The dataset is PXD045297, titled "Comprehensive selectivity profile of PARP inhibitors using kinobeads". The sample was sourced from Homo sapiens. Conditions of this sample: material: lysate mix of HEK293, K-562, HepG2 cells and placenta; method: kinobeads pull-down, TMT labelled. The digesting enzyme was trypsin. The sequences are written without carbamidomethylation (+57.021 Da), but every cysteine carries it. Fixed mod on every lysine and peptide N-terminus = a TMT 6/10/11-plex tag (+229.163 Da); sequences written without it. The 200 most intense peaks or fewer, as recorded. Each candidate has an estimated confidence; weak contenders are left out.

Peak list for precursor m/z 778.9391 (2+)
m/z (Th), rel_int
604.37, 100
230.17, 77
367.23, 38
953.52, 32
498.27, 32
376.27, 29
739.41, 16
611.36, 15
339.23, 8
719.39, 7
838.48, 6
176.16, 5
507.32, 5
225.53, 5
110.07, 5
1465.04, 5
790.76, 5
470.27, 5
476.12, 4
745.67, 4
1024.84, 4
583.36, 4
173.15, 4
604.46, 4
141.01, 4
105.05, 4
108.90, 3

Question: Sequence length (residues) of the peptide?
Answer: 9 amino acid residues.

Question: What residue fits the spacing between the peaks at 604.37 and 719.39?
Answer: Taking the difference yields 115.02, in agreement with aspartate (D), residue mass 115.03.

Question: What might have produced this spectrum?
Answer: HMLQVDPMK - firm

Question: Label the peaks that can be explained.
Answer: 604.37: y3 | 230.17: tag ion | 367.23: b1 | 953.52: b6 | 498.27: b2 | 376.27: y1 | 739.41: b4 | 611.36: b3 | 339.23: a1 | 719.39: y4 | 838.48: b5 | 507.32: y2 | 110.07: immonium H | 470.27: a2 | 583.36: a3

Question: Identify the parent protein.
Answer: 5'-AMP-activated protein kinase catalytic subunit alpha-1 (PRKAA1, Q13131), residues 258 to 266.

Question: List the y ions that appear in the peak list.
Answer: y1, y2, y3 and y4.

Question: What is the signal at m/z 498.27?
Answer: That peak, m/z 498.27, is b2: the first 2 residues (HM), charge 1+.